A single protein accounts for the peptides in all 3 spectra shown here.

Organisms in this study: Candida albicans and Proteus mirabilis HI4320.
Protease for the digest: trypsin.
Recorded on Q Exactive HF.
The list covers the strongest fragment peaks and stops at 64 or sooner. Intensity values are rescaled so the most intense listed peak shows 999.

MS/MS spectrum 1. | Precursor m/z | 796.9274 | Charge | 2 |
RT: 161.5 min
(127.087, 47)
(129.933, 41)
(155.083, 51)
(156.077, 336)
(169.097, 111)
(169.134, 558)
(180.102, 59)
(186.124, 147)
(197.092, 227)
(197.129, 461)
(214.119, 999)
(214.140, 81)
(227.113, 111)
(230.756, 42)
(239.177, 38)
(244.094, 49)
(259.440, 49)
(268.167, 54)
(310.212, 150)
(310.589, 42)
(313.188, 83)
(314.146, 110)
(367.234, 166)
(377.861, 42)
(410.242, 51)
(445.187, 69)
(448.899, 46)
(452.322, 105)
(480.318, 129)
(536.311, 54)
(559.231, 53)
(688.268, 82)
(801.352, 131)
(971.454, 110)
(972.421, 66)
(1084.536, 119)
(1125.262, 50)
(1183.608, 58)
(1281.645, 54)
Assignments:
| m/z | ion |
|---|---|
| 156.08 | y1 +H |
| 227.11 | y2 +A |
| 314.15 | y3 +S |
| 445.19 | y4 +M |
| 559.23 | y5 +N |
| 688.27 | y6 +E |
| 801.35 | y7 +I |
| 971.45 | y9 +GI |
| 1084.54 | y10 +L |
| 1183.61 | y11 +V |
| 214.12 | b2 +VN |
| 313.19 | b3 +V |
| 410.24 | b4 +P |
| 197.09 | b2-17 |
| 186.12 | a2 |
| 169.13 | int(VP-28) |
| 197.13 | int(VP) |
| 244.09 | int(EN) |
| 310.21 | int(PVL) |
| 367.23 | int(PVLG) |
| 480.32 | int(PVLGI) |
Putative peptide: VNVPVLGIIENMSAH
Probability: 0.99
Alternatives: none

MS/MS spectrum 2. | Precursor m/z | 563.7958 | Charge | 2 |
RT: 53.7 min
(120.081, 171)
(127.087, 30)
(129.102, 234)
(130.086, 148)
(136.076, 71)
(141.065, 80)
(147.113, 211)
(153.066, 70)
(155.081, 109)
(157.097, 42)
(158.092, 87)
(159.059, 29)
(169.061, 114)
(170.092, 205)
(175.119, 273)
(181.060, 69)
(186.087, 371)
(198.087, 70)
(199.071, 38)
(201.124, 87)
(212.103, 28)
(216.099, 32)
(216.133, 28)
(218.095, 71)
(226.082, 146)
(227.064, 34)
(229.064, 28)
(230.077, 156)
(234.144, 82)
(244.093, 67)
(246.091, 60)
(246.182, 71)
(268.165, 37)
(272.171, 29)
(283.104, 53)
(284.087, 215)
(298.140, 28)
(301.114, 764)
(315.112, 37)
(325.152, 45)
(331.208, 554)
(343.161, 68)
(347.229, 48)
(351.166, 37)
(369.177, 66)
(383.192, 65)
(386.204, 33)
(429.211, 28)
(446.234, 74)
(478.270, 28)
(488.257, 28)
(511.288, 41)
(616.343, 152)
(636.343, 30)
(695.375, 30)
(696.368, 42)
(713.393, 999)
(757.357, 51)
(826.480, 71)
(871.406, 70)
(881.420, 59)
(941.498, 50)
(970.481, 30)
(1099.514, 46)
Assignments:
| m/z | ion |
|---|---|
| 175.12 | y1 +R |
| 331.21 | y3 +GV |
| 446.23 | y4 +N(+0.98) |
| 616.34 | y6 +GI |
| 713.39 | y7 +P |
| 826.48 | y8 +L |
| 941.50 | y9 +D |
| 186.09 | b2 +AN |
| 301.11 | b3 +D |
| 429.21 | y4-17 |
| 696.37 | y7-17 |
| 169.06 | b2-17 |
| 283.10 | b3-18 |
| 284.09 | b3-17 |
| 158.09 | a2 |
| 127.09 | int(PG-28) |
| 129.10 | int(GV-28) |
| 155.08 | int(PG) |
| 157.10 | int(GV) |
| 230.08 | int(ND) |
| 268.17 | int(LPG) |
| 343.16 | int(NDL) |
| 383.19 | int(DLPG) |
Putative peptide: ANDLPGIN(+0.98)GVR
Probability: 0.99
Alternatives: none

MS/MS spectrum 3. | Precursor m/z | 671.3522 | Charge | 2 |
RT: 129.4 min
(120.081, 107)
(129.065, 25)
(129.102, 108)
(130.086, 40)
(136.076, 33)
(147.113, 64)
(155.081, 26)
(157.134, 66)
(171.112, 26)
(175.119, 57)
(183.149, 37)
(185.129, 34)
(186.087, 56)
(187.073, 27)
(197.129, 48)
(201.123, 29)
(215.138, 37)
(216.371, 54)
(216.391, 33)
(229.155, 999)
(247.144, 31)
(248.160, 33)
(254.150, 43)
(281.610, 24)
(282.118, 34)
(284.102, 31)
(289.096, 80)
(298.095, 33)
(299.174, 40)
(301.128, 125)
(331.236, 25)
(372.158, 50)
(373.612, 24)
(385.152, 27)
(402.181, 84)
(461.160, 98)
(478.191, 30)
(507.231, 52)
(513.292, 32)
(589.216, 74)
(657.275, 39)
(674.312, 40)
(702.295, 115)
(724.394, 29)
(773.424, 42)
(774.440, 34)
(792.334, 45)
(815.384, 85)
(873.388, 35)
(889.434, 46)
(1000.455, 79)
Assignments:
| m/z | ion |
|---|---|
| 229.16 | y2 +PL |
| 301.13 | b2 +YH |
| 461.16 | b3 +C(+57.02) |
| 589.22 | b4 +Q |
| 702.30 | b5 +L |
| 815.38 | b6 +L |
| 1000.46 | b8 +GQ |
| 171.11 | int(LG) |
| 186.09 | int(GQ) |
| 289.10 | int(C(+57.02)Q) |
| 298.10 | int(HC(+57.02)) |
| 402.18 | int(C(+57.02)QL) |
| 136.08 | immonium Y |
Putative peptide: YHC(+57.02)QLLGQIPL
Probability: 0.99
Alternatives: none

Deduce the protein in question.
Iron-sulfur cluster carrier protein (PMI0648, B4ESY7, Proteus mirabilis).

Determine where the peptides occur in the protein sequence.
ANDLPGINGVR (98-108), VNVPVLGIIENMSAH (268-282), YHCQLLGQIPL (306-316).

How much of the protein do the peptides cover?
Of the 370 residues in the protein, the peptides cover 37, or 10%.